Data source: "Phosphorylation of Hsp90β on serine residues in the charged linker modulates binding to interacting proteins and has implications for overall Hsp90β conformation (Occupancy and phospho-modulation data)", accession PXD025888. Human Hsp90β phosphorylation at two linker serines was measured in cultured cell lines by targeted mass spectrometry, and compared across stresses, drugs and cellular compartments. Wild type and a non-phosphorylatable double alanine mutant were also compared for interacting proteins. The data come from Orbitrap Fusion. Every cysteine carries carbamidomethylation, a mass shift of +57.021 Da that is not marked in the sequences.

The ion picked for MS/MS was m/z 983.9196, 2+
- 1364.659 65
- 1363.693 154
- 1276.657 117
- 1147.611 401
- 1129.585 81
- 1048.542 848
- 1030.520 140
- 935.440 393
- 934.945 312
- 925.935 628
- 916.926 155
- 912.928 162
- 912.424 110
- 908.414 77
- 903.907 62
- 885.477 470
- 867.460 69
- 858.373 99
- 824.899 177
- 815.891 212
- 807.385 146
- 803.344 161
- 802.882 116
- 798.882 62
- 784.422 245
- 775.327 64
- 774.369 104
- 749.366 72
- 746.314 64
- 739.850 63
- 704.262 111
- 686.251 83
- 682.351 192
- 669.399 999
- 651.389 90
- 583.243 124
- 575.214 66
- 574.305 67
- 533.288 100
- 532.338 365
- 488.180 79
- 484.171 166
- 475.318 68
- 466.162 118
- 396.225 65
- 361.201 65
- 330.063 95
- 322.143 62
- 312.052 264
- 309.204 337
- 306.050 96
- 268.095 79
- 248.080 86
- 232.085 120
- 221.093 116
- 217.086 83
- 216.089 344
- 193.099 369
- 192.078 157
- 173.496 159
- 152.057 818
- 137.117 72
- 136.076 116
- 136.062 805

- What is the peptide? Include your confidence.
  GYTS[Phospho]DSEVYTDHGR[Label:13C(6)15N(4)]PGK[Label:13C(6)15N(2)]
Estimated probability: 0.99
Close rivals: none in contention

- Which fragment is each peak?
  136.076  Y immonium
137.117  y(1)-H2O
193.099  a(2)
217.086  internal SE
221.093  b(2)
309.204  y(3)
322.143  b(3)
361.201  internal HGR[Label:13C(6)15N(4)]
475.318  y(4)
532.338  y(5)
574.305  y(10) 2+
669.399  y(6)
682.351  y(12) 2+
739.850  y(13) 2+
774.369  y(14)-H3PO4 2+
784.422  y(7)
824.899  y(15)-H3PO4 2+
867.460  y(8)-H2O
885.477  y(8)
934.945  p-H3PO4 2+
935.440  p-H3PO4 2+ iso1
1030.520  y(9)-H2O
1048.542  y(9)
1129.585  y(10)-H2O
1147.611  y(10)
1276.657  y(11)
1363.693  y(12)